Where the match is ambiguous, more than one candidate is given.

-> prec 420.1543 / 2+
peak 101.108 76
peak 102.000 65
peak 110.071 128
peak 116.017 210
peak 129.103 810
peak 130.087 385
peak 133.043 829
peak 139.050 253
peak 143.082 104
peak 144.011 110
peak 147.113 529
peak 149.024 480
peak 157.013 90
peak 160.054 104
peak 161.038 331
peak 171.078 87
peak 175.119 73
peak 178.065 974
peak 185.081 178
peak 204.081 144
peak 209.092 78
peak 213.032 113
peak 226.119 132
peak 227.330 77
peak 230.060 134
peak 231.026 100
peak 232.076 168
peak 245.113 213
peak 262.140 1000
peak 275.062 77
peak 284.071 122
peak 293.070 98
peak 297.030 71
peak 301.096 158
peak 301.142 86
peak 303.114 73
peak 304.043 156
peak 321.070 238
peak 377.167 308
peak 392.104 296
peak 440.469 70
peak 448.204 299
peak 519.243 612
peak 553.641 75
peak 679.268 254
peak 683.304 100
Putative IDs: {"C[Carbamidomethyl]C[Carbamidomethyl]AADDK": "very high"}
Chemical formula: C30H50N10O14S2
Monoisotopic mass: 838.2949 Da
Matched intensity: 58%
Source protein: Albumin (ALB, P02769)
Location: 581-587
Taxon: Bos taurus
Precursor neutral mass: 838.294 Da
Residues the ladder does not order: none
Interpreted peaks: imm K 101.108, y1-H2O 129.103, y1-NH3 130.087, a1 133.043, AA internal 143.082, y1 147.113, C[Carbamidomethyl]A-CO internal 204.081, C[Carbamidomethyl]A internal 232.076, y2-NH3 245.113, y2 262.140, a2 293.070, C[Carbamidomethyl]AA internal 303.114, b2 321.070, y3 377.167, b3 392.104, y4 448.204, y5 519.243, y6 679.268

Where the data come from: The sample analysed here came from Pteropus alecto. Sample conditions: strain: PaKi (bat kidney cell line); material: cell lysate immunoprecipitate; treatment: Sindbis virus (SINV-GFP) infection; dose: MOI 0.5; time: 24 h post infection; extract: IgG control pull-down. Protein digestion was performed with trypsin. Run on Q Exactive HF, fragmented with HCD.